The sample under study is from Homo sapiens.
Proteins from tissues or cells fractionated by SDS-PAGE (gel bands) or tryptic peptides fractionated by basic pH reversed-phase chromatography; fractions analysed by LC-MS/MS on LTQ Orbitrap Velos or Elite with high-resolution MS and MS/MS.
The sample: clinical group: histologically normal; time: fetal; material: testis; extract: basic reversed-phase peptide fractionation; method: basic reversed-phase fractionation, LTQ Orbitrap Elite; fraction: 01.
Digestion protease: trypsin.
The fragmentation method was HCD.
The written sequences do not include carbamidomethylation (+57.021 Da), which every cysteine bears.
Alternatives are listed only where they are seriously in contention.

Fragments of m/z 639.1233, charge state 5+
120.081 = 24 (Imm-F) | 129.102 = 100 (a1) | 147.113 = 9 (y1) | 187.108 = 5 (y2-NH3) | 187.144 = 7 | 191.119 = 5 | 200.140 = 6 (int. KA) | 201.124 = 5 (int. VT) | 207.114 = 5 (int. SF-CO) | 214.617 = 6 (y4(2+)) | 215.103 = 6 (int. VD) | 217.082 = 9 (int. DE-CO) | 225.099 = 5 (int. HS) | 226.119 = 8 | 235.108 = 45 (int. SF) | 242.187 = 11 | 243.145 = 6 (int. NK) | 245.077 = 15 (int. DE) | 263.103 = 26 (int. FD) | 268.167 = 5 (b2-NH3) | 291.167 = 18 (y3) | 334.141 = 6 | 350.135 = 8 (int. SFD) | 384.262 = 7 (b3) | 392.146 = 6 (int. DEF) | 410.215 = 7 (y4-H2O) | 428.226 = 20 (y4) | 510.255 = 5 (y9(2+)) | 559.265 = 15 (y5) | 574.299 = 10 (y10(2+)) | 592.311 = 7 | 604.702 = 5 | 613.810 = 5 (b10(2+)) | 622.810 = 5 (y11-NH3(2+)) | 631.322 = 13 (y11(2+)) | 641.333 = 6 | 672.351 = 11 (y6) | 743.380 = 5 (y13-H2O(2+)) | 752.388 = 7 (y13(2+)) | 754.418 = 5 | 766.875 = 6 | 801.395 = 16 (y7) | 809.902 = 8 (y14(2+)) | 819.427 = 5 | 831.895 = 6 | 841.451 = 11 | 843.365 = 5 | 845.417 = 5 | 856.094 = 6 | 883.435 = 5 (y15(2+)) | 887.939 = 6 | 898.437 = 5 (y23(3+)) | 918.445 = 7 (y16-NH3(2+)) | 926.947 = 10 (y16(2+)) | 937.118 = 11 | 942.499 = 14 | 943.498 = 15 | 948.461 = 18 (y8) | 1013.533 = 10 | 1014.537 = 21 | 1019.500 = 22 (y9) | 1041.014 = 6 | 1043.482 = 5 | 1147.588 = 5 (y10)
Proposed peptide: (+43.01)-IKVDEFVTHNLSFDEINKAFELMHSGK, high
Modified residues: carbamylation on the N-terminus; Explained intensity: 73%; Cleavages seen: 17 of 26; Organism: Homo sapiens; Precursor neutral mass: 3190.580 Da; Order not shown by the fragments: I1-V3, E5-N10, E15-I16, S25-G26